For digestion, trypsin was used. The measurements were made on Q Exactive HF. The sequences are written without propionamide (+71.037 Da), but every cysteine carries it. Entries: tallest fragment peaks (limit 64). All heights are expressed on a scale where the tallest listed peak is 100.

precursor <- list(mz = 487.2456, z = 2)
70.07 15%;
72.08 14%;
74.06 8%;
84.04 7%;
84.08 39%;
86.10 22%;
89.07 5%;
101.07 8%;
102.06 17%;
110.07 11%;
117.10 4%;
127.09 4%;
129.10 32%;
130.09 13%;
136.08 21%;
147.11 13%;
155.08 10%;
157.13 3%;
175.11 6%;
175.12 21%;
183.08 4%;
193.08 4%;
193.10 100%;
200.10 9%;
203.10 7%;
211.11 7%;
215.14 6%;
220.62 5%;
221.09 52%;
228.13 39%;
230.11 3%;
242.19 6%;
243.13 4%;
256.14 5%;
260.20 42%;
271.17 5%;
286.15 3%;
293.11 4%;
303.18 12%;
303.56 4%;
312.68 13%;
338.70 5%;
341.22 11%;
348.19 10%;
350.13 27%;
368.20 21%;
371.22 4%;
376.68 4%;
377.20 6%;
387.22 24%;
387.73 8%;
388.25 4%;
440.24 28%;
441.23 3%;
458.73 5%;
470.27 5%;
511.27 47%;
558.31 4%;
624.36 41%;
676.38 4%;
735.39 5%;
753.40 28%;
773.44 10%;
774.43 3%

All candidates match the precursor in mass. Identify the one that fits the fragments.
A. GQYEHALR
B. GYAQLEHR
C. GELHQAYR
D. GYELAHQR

Answer D: GYELAHQR. Matches among the b and y ions: 2 for A, 6 for B, 2 for C and 12 for D.

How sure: almost certain, 99%
Annotation: a2 193.10, b2 221.09, y4 511.27, y5 624.36, y6 753.40, y3 440.24, b3 350.13, immonium L/I 86.10, y1 175.12, immonium Y 136.08, y6-H2O++ 368.20, immonium E 102.06, y5++ 312.68, y2 303.18, immonium H 110.07, immonium Q 101.07, immonium E-H2O 84.04, y6++ 377.20, int(EL-CO) 215.14, y7++ 458.73, y4++ 256.14, y6-H2O 735.39, int(YE) 293.11, int(EL) 243.13, y2-NH3 286.15